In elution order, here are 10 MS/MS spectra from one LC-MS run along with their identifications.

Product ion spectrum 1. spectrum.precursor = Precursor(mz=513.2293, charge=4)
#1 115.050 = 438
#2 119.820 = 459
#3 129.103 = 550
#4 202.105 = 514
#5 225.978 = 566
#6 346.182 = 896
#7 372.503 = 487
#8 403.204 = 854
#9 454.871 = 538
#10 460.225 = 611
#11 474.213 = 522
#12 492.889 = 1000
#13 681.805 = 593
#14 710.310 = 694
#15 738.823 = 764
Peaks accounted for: {"346.18": "y(4)", "403.20": "y(5) +G", "202.11": "y(5)++", "460.23": "y(6) +G", "681.81": "b(14)++", "454.87": "b(14)+++", "710.31": "b(15)++ +G", "738.82": "b(16)++ +G", "492.89": "b(16)+++", "115.05": "GG internal"}
Putative peptide: YGRPPDSHHSGGGGGGGGGGGGGR, fairly high, 90%

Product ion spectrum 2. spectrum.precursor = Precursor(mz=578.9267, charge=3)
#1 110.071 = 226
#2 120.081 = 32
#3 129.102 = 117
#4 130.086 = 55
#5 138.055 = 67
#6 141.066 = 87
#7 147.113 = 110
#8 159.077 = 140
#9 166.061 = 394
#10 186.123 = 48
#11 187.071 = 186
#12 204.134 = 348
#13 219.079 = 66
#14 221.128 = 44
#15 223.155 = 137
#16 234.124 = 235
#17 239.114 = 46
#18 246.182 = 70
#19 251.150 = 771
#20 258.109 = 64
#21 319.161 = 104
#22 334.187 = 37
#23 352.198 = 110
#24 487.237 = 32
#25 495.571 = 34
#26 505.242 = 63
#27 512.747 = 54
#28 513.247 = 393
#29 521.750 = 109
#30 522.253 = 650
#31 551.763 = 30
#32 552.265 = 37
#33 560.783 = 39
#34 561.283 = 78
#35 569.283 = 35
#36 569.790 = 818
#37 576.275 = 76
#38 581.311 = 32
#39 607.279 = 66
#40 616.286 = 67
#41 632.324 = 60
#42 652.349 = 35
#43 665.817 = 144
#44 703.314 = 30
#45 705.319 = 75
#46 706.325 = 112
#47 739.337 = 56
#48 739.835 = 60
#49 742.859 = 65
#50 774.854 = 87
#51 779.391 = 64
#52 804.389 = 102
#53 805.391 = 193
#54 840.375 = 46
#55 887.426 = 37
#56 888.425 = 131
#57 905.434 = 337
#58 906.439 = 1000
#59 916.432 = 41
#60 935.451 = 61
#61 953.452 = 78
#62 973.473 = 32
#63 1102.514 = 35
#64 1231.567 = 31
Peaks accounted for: {"147.11": "y(1) +K", "246.18": "y(2) +V", "561.28": "y(5) +GEE", "632.32": "y(6) +A", "779.39": "y(7) +F", "973.47": "y(9) +GH", "487.24": "y(9)++", "1102.51": "y(10) +E", "551.76": "y(10)++", "1231.57": "y(11) +E", "616.29": "y(11)++", "665.82": "y(12)++ +V", "739.34": "y(13)++ +M(ox)", "774.85": "y(14)++ +A", "187.07": "b(2) +GE", "258.11": "b(3) +A", "129.10": "y(1)-H2O", "130.09": "y(1)-NH3", "607.28": "y(11)-H2O++", "742.86": "y(14)-CH4SO++", "159.08": "a(2)", "110.07": "imm. H", "120.08": "imm. F", "552.27": "y(10)++ iso1", "739.84": "y(13)++ iso1"}
Putative peptide: GEAM(ox)VEEGHFAGEEVK, high, 99%
Probable second peptide in the scan: IHTVEAWDGK/2 at m/z 578.29, with y(2) 204.13, b(2) 251.15, y(3) 319.16, b(3) 352.20, y(4) 505.24, y(5) 576.28, y(6) 705.32, y(7) 804.39, y(8) 905.43

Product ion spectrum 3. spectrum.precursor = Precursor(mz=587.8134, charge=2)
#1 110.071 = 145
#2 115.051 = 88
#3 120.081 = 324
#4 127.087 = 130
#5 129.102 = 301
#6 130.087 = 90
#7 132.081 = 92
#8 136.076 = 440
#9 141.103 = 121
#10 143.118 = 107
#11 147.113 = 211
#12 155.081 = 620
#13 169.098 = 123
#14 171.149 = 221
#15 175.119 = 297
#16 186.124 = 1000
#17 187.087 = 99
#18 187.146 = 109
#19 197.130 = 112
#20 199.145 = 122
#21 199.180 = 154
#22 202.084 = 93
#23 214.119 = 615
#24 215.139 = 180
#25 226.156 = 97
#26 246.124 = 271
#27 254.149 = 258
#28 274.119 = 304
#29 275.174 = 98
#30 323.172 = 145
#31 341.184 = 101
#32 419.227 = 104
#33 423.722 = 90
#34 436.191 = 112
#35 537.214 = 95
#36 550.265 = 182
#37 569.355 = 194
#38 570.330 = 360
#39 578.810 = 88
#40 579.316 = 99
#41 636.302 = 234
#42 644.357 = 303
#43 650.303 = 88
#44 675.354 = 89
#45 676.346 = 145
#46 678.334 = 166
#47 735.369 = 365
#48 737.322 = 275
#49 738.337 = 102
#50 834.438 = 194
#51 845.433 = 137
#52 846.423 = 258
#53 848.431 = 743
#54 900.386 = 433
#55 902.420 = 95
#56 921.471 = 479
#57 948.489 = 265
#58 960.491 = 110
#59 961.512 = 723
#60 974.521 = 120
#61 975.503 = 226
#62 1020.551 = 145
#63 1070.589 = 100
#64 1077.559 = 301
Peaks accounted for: {"147.11": "y(1) +K", "419.23": "y(4) +GTN", "550.27": "y(5) +M", "848.43": "y(8) +GLQ", "961.51": "y(9) +I", "214.12": "b(2) +NV", "129.10": "y(1)-H2O", "130.09": "y(1)-NH3", "186.12": "a(2)", "578.81": "prec-H2O++", "579.32": "prec-H2O++ iso1"}
Putative peptide: NVIGLQMGTNK, fairly high, 95%
Probable second peptide in the scan: PGVSVVSLC(cam)EK/2 at m/z 587.81, with b(2) 155.08, b(3) 254.15, b(4) 341.18, y(5) 636.30, y(6) 735.37, y(7) 834.44, y(8) 921.47, y(10) 1077.56

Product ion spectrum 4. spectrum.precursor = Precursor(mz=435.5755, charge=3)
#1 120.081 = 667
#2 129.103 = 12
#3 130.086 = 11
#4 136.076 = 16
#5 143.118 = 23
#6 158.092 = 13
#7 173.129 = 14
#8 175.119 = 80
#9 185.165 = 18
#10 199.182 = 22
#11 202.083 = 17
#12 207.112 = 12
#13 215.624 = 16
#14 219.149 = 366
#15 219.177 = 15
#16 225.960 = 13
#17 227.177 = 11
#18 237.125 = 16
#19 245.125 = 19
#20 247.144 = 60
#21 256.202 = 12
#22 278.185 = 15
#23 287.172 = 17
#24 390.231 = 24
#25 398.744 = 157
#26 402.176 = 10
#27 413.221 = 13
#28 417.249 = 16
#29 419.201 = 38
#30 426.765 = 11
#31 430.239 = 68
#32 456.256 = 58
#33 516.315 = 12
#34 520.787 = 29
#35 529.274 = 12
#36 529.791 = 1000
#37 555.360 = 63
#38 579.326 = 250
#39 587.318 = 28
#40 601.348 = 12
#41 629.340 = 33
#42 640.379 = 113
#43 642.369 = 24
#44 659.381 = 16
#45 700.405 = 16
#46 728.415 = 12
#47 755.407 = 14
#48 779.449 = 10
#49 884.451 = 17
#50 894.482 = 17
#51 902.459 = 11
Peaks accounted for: {"175.12": "y(1) +R", "430.24": "y(4) +PAS", "215.62": "y(4)++", "640.38": "y(6) +PL", "398.74": "y(7)++ +R", "456.26": "y(8)++ +D", "529.79": "y(9)++ +F", "579.33": "y(10)++ +V", "247.14": "b(2) +FV", "158.09": "y(1)-NH3", "245.13": "y(2)-NH3", "207.11": "y(4)-NH3++", "779.45": "y(7)-NH3", "390.23": "y(7)-NH3++", "894.48": "y(8)-NH3", "520.79": "y(9)-H2O++", "219.15": "a(2)", "419.20": "FDR internal", "120.08": "imm. F"}
Putative peptide: FVFDRPLPASR, high, 99%

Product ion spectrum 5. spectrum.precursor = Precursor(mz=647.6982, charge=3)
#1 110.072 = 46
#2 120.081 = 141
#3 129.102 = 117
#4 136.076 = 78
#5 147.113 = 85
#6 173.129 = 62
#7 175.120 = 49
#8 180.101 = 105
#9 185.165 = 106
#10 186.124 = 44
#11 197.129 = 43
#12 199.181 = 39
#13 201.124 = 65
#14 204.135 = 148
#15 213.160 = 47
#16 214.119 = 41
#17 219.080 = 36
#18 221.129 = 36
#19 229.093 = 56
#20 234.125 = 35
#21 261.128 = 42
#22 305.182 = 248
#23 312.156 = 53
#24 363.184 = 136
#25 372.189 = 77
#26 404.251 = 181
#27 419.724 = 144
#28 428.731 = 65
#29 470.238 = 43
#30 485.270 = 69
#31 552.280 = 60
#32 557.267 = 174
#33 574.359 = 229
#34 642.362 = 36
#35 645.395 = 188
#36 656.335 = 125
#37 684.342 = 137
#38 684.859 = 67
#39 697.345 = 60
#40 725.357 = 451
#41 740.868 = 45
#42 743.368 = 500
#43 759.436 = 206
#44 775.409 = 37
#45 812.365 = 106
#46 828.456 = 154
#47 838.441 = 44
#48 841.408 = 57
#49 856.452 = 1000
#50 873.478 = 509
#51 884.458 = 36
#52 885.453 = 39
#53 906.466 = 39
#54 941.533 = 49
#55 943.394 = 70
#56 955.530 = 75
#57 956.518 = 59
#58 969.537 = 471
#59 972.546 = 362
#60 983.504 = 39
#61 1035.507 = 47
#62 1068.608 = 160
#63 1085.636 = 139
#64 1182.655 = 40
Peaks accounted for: {"147.11": "y(1) +K", "204.14": "y(2) +G", "305.18": "y(3) +T", "404.25": "y(4) +V", "574.36": "y(6) +GI", "645.40": "y(7) +A", "759.44": "y(8) +N", "873.48": "y(9) +N", "972.55": "y(10) +V", "1085.64": "y(11) +L", "557.27": "b(5)", "656.34": "b(6) +V", "743.37": "b(7) +S", "372.19": "b(7)++", "856.45": "b(8) +I", "428.73": "b(8)++", "969.54": "b(9) +L", "485.27": "b(9)++", "1068.61": "b(10) +V", "1182.66": "b(11) +N", "129.10": "y(1)-H2O", "186.12": "y(2)-H2O", "955.53": "y(10)-NH3", "725.36": "b(7)-H2O", "363.18": "b(7)-H2O++", "838.44": "b(8)-H2O", "419.72": "b(8)-H2O++", "828.46": "a(8)", "173.13": "SI-CO internal", "185.17": "LV-CO internal", "201.12": "SI internal", "213.16": "LV internal", "214.12": "VN internal", "229.09": "NN internal"}
Putative peptide: REVGDVSILVNNAGIVTGK, high, 99%

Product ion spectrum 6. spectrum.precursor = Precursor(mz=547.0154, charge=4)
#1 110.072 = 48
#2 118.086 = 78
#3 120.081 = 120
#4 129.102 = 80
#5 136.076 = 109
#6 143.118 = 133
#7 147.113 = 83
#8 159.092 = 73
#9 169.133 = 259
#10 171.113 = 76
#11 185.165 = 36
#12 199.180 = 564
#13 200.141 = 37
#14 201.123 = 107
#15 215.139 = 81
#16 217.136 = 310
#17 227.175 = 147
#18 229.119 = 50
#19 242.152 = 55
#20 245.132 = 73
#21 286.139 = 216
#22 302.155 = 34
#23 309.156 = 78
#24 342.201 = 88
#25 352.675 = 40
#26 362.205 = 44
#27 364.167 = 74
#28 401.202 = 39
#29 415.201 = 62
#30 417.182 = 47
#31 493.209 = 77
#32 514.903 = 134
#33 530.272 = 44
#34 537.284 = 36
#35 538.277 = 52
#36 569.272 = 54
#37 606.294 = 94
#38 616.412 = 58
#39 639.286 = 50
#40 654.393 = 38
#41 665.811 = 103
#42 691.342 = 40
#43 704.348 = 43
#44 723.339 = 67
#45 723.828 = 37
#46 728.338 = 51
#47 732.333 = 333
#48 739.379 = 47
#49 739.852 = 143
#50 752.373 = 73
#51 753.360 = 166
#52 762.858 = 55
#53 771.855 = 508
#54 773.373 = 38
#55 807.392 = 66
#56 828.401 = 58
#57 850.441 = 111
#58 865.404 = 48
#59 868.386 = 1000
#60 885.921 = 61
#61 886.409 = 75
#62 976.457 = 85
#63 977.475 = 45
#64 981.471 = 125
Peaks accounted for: {"147.11": "y(1) +K", "728.34": "y(6)", "865.40": "y(7) +H", "665.81": "y(12)++", "723.34": "y(13)++ +D", "771.86": "y(14)++ +P", "514.90": "y(14)+++", "828.40": "y(15)++ +L", "885.92": "y(16)++ +D", "691.34": "y(19)+++ +MGL", "245.13": "b(2) +IM", "302.16": "b(3) +G", "530.27": "b(5) +LD", "129.10": "y(1)-H2O", "762.86": "y(14)-H2O++", "217.14": "a(2)", "286.14": "GLD internal", "417.18": "MGLD internal", "110.07": "imm. H", "120.08": "imm. F"}
Putative peptide: IMGLDLPDGGHLTHGFM(ox)TEK, high, 99%

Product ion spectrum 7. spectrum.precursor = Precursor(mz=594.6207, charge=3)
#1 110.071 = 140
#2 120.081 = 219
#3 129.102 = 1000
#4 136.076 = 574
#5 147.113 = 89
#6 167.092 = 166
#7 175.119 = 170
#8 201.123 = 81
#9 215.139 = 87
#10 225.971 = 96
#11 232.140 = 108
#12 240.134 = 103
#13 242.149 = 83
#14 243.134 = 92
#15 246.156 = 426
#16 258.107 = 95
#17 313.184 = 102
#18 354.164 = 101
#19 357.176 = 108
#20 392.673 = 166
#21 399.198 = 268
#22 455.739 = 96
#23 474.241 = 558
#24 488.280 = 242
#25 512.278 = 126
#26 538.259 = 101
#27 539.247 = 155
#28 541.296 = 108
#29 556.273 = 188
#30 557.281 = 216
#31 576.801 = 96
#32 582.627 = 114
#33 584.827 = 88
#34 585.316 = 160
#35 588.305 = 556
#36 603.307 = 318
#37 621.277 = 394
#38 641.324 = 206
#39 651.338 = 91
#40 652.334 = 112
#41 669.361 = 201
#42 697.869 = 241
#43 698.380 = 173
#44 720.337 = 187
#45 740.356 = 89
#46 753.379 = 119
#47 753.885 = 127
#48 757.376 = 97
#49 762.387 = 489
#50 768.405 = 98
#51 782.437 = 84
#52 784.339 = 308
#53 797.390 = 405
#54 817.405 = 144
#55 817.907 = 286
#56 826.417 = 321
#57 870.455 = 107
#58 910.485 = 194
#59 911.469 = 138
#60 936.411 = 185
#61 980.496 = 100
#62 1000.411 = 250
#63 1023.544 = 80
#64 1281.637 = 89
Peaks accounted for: {"175.12": "y(1) +R", "232.14": "y(2) +G", "474.24": "y(5) +GNA", "621.28": "y(6) +M(ox)", "784.34": "y(7) +Y", "392.67": "y(7)++", "1000.41": "y(9) +SE", "313.18": "b(3) +QAL", "556.27": "b(5) +QD", "669.36": "b(6) +L", "782.44": "b(7) +L", "557.28": "y(6)-CH4SO", "720.34": "y(7)-CH4SO", "936.41": "y(9)-CH4SO", "538.26": "b(5)-H2O", "539.25": "b(5)-NH3", "651.34": "b(6)-H2O", "652.33": "b(6)-NH3", "980.50": "b(9)-H2O", "357.18": "LQD internal", "136.08": "imm. Y"}
Putative peptide: QALQDLLSEYM(ox)GNAGR, high, 99%

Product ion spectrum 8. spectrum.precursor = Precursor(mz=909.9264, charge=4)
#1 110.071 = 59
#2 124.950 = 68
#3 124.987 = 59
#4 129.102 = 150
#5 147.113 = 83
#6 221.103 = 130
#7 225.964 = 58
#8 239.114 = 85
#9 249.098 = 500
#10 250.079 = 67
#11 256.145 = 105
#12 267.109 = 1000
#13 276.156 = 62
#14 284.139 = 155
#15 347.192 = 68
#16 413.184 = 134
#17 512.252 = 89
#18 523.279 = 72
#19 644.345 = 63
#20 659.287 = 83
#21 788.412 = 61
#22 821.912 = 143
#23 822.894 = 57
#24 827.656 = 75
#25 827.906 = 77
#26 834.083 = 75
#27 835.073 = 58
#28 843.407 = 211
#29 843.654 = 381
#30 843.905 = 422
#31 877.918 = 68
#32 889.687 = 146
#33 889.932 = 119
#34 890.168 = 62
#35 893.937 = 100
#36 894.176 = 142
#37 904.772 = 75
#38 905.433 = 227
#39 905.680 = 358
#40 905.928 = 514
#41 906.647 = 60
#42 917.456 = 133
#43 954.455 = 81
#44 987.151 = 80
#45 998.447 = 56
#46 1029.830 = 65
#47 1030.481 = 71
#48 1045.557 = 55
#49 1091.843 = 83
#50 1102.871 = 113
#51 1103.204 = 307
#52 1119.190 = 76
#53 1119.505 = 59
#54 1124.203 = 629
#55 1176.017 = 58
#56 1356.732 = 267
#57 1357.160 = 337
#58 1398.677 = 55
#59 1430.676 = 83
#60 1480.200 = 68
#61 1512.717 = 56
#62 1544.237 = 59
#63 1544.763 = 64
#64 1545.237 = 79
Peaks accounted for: {"147.11": "y(1) +K", "276.16": "y(2) +E", "347.19": "y(3) +A", "788.41": "y(7)", "917.46": "y(8) +E", "1045.56": "y(9) +K", "523.28": "y(9)++", "644.35": "y(11)++ +IE", "821.91": "y(14)++ +PEE", "834.08": "y(20)+++", "904.77": "y(22)+++ +PD", "1544.24": "y(25)++ +EVM(ox)", "1029.83": "y(25)+++", "1091.84": "y(26)+++ +W", "1124.20": "y(27)+++ +P", "843.41": "y(27)++++", "267.11": "b(2) +EH", "129.10": "y(1)-H2O", "1030.48": "y(17)-NH3++", "249.10": "b(2)-H2O", "239.11": "a(2)", "905.43": "prec-H2O++++", "905.68": "prec-NH3++++", "256.15": "PW-CO internal", "284.14": "PW internal", "413.18": "PWE internal", "512.25": "PWEV internal", "659.29": "PWEVM(ox) internal", "110.07": "imm. H", "843.65": "y(27)++++ iso1", "843.91": "y(27)++++ iso2", "905.93": "prec-NH3++++ iso1"}
Putative peptide: EHPWEVM(ox)PDLYFYRDPEEIEKEEQALAEK, fairly high, 90%

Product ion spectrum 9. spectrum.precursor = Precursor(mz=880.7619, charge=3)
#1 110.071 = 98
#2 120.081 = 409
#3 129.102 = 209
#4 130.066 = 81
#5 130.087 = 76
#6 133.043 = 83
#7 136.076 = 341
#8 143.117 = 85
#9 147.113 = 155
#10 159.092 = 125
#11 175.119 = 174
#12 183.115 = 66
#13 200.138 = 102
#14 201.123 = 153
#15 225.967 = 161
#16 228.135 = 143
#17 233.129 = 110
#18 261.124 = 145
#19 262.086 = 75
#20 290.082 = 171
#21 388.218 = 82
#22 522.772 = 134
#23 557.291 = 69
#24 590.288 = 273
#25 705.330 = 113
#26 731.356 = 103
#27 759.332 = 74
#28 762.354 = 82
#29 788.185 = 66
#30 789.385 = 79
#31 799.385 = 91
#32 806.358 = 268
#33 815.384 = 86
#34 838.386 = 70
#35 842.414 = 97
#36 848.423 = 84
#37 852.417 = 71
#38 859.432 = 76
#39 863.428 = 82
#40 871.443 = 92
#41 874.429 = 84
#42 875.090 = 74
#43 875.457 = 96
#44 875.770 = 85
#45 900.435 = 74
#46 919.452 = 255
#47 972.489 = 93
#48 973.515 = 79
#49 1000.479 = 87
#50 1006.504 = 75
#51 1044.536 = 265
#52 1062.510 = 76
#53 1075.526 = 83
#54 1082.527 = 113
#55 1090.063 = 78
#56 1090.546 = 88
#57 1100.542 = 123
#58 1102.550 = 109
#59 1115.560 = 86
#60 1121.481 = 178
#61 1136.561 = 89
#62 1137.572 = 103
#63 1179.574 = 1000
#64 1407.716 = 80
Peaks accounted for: {"147.11": "y(1) +K", "388.22": "y(4) +SGP", "705.33": "y(7) +MDA", "806.36": "y(8) +T", "919.45": "y(9) +L", "1082.53": "y(10) +Y", "1179.57": "y(11) +P", "590.29": "y(11)++", "290.08": "b(2) +C(cam)E", "1121.48": "b(10)", "129.10": "y(1)-H2O", "130.09": "y(1)-NH3", "859.43": "y(16)-H2O++", "759.33": "b(7)-H2O", "133.04": "a(1)", "262.09": "a(2)", "875.09": "prec-NH3+++", "136.08": "imm. Y"}
Putative peptide: C(cam)ELSSSLQTDINLPYLTMDASGPK, fairly high, 90%

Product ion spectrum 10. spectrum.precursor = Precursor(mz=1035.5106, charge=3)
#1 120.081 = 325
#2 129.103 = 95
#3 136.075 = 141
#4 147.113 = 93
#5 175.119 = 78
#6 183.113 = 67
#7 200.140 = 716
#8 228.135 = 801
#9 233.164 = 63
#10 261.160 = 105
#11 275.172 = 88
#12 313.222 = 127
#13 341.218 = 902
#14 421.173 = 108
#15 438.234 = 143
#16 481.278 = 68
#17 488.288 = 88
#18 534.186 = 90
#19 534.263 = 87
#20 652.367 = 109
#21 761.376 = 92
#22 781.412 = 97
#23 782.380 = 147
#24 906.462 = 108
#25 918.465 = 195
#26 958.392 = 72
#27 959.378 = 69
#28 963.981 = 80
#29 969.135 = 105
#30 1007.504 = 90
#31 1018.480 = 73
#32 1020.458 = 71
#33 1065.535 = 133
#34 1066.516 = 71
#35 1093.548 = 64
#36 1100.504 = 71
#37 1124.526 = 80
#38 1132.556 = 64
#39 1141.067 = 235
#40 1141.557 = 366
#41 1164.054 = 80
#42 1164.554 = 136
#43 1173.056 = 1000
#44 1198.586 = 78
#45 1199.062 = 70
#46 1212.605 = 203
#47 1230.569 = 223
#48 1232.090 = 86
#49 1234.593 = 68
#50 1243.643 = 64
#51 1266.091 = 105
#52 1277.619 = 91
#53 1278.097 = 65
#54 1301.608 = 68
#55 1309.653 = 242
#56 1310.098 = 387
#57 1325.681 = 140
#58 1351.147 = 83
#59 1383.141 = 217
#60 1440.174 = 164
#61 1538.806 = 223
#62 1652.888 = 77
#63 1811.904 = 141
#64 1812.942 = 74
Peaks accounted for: {"147.11": "y(1) +K", "275.17": "y(2) +Q", "438.23": "y(3) +Y", "652.37": "y(5) +TL", "781.41": "y(6) +E", "918.47": "y(7) +H", "1065.54": "y(8) +F", "1212.61": "y(9) +F", "1325.68": "y(10) +I", "1538.81": "y(13) +GGV", "1811.90": "y(15) +C(cam)I", "906.46": "y(15)++", "228.14": "b(2) +NL", "341.22": "b(3) +L", "488.29": "b(4) +F", "761.38": "b(7) +SAD", "129.10": "y(1)-H2O", "1164.05": "y(20)-NH3++", "200.14": "a(2)", "313.22": "a(3)", "233.16": "LF-CO internal", "261.16": "LF internal", "421.17": "FSAD internal", "120.08": "imm. F", "136.08": "imm. Y", "1164.55": "y(20)-NH3++ iso1"}
Putative peptide: NLLFSADPSM(ox)SNC(cam)IGGVIFFHETLYQK, fairly high, 90%

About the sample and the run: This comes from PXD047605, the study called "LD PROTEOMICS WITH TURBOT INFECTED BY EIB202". This one is from Scophthalmus maximus. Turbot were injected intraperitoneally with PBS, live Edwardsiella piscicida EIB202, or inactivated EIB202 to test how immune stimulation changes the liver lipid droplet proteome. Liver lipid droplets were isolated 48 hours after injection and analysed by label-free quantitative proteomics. Recorded for this sample: material: liver lipid droplets; time: 48 hours post-injection; treatment: PBS injection (control). Peptides were produced with trypsin as the protease. Mass spectrometer Q Exactive HF, fragmentation HCD.